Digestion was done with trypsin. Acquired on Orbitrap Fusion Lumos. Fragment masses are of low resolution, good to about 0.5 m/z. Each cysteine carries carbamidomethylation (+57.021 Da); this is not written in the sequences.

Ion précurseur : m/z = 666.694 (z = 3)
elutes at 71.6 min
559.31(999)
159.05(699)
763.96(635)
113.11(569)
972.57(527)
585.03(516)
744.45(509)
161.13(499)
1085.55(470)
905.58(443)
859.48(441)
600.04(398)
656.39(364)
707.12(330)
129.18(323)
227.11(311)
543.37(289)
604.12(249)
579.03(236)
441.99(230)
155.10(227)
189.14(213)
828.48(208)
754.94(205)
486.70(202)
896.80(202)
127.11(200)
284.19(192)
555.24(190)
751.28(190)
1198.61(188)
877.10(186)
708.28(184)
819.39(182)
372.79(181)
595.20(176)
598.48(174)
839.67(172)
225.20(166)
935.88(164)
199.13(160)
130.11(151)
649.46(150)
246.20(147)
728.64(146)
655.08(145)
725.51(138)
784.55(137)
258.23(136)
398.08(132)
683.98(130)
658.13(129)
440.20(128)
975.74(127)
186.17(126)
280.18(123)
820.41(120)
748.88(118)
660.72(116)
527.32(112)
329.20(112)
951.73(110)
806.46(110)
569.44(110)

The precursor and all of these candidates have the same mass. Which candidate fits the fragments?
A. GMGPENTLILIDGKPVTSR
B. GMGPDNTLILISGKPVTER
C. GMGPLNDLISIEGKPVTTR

A (GMGPENTLILIDGKPVTSR). The number of matched b and y ions is 19 for A, 5 for B and 5 for C.

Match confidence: firm
Identified fragments: a2 = 161.13, b2 = 189.14, b3 = 246.20, y5++ = 280.18, y7++ = 372.79, y9++ = 486.70, y10++ = 543.37, y5 = 559.31, y16+++ = 585.03, y11++ = 600.04, y17+++ = 604.12, y12++ or b13++ = 656.39, precursor-H2O+++ = 660.72, y13++ = 707.12, y7 = 744.45, y14++ = 763.96, y15++ = 828.48, y8 = 859.48, y16++ = 877.10, y17++ = 905.58, y9 = 972.57, y10 = 1085.55, y11 = 1198.61